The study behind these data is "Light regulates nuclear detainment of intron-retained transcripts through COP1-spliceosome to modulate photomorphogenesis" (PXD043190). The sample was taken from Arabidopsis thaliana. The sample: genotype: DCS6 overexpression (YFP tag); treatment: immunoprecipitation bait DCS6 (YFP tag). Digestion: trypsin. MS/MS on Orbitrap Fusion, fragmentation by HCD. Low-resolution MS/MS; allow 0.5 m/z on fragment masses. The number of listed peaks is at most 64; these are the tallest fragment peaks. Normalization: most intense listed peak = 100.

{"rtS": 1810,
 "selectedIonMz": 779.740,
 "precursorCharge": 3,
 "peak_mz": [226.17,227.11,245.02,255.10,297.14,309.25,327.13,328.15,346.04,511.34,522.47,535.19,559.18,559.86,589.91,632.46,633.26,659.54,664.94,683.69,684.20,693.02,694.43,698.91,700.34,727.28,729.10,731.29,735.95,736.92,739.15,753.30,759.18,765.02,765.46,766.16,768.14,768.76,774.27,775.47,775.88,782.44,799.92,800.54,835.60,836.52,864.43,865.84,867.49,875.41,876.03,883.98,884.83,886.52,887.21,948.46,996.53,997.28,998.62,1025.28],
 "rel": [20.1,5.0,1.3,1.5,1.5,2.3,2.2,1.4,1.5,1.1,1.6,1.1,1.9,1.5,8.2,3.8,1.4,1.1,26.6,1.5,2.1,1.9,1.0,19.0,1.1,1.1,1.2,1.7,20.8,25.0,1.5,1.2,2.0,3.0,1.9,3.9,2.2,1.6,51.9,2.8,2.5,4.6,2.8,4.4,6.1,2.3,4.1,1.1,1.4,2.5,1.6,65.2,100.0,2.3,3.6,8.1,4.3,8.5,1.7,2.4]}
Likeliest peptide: EDTPKPAQPGQAPRPAGGAPAAPR
Conf.: 90%
Next best: none close
Mods: none
Calculated monoisotopic mass: 2336.1985 Da
Explained intensity: 38%
Bond coverage: 8 of 23
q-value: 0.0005
Peaks accounted for: 589.91 is y(19)+++, 632.46 is y(20)+++, 664.94 is y(21)+++, 735.95 is y(16)++, 736.92 is y(23)+++, 799.92 is y(17)++, 835.60 is y(18)++, 864.43 is y(10), 883.98 is y(19)++, 948.46 is y(20)++, 996.53 is y(21)++